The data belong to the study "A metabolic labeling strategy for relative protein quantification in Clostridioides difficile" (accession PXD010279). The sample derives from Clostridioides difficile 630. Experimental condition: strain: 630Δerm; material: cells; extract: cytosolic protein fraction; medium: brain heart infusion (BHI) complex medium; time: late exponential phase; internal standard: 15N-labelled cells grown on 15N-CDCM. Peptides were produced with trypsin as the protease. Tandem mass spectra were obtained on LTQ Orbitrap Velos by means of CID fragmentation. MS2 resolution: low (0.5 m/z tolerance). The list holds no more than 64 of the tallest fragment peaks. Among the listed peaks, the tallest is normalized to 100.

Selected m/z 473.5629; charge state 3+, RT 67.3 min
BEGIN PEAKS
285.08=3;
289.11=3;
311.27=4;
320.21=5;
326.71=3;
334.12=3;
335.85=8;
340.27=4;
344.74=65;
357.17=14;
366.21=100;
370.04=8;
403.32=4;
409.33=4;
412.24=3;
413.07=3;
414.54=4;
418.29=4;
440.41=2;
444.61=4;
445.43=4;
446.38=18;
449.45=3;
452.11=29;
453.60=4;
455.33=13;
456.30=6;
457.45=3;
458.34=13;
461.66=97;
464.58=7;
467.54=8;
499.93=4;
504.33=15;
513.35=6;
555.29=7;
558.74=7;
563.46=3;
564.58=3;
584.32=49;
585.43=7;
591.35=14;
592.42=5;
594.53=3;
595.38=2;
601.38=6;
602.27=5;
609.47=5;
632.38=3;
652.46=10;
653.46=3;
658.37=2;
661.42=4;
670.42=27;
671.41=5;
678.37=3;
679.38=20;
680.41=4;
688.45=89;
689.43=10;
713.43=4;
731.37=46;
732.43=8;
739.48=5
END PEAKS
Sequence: HFLDAM[Oxidation]PSTVER, probability 99%
Molecular formula: C61H95N17O20S | Monoisotopic mass: 1417.6660 Da | Bonds covered: 7 of 11 | Species: Clostridioides difficile | Residues the ladder does not order: H1-F2, L3-D4, V10-R12
Assignments:
ion	m/z
b6++	366.21
y6+	688.45
y6++	344.74
b5+	584.32
b6+	731.37
y6-H2O+	670.42
y4+	504.33
y5+	591.35
b6-H2O++	357.17
b8++	458.34
y6+ M+1	689.43
b6+ M+1	732.43
b5+ M+1	585.43
b4+	513.35
y5+ M+1	592.42
y3+	403.32
y7++	418.29
b2+	285.08